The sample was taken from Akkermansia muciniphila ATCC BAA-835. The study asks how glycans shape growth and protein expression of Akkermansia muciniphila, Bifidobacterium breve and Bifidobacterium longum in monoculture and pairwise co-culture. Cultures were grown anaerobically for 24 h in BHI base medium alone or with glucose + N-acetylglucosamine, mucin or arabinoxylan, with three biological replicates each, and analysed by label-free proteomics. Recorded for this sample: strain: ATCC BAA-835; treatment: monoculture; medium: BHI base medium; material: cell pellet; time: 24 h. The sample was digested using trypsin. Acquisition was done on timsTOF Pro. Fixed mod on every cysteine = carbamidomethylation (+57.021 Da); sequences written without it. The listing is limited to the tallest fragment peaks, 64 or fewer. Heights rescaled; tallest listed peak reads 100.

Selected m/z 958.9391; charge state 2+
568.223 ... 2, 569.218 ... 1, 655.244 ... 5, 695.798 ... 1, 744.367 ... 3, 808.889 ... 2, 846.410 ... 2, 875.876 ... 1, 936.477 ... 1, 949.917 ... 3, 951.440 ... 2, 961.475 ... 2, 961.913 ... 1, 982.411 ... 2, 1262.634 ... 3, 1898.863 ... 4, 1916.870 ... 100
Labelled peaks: 1916.870 -> parent | 655.244 -> b5 | 949.917 -> parent-H2O²⁺ | 1262.634 -> y11 | 982.411 -> b8 | 568.223 -> b4
Peptide call: WDEHSPVMPAGQFPYR
How sure: uncertain
Competing matches: none close
Observed mass: 1915.864 Da